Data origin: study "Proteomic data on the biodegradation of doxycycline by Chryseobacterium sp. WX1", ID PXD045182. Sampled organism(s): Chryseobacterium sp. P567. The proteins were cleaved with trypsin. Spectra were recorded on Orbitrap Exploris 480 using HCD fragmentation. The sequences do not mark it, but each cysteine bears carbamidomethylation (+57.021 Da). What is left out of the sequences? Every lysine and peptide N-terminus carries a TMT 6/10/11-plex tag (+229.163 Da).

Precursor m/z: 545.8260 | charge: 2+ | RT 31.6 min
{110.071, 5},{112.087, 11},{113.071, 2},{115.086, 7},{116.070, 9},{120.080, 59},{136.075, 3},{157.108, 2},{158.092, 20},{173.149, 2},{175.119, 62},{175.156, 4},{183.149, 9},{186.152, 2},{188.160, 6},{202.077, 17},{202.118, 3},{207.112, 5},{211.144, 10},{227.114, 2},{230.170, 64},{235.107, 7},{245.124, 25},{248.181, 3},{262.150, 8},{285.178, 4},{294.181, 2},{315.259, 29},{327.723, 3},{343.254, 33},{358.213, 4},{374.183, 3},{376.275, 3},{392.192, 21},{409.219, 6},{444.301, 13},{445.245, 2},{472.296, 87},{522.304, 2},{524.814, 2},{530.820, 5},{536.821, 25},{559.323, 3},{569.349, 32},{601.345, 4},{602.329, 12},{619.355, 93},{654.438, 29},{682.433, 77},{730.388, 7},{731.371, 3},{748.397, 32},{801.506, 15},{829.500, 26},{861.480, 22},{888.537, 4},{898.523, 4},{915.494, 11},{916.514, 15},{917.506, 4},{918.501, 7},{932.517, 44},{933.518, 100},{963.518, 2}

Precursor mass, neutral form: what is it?
1089.637 Da, found by subtracting 1.00728 from the m/z and multiplying the difference by 2.

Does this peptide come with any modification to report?
Nope.

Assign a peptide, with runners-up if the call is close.
#1 IEPIFSR	99%

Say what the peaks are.
| m/z | ion |
|---|---|
| 112.087 | immonium R-NH3 |
| 120.080 | immonium F |
| 157.108 | y1-H2O |
| 158.092 | y1-NH3 |
| 175.119 | y1 |
| 183.149 | internal-PI-CO |
| 207.112 | internal-FS-CO |
| 211.144 | internal-PI |
| 230.170 | whole tag |
| 235.107 | internal-FS |
| 245.124 | y2-NH3 |
| 262.150 | y2 |
| 315.259 | a1 |
| 343.254 | b1 |
| 358.213 | internal-PIF |
| 392.192 | y3-NH3 |
| 409.219 | y3 |
| 444.301 | a2 |
| 445.245 | internal-PIFS |
| 472.296 | b2 |
| 522.304 | y4 |
| 536.821 | parent-H2O^2 |
| 569.349 | b3 |
| 601.345 | y5-H2O |
| 602.329 | y5-NH3 |
| 619.355 | y5 |
| 654.438 | a4 |
| 682.433 | b4 |
| 730.388 | y6-H2O |
| 731.371 | y6-NH3 |
| 748.397 | y6 |
| 801.506 | a5 |
| 829.500 | b5 |
| 898.523 | b6-H2O |

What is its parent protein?
Efflux RND transporter permease subunit (EU348_15835, A0A411DQD1, Chryseobacterium indologenes), residues 161 to 167; number of other genes with the same peptide: 5.

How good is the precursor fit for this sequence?
Taking 545.8265 as the calculated m/z, the error equals -1.0 ppm.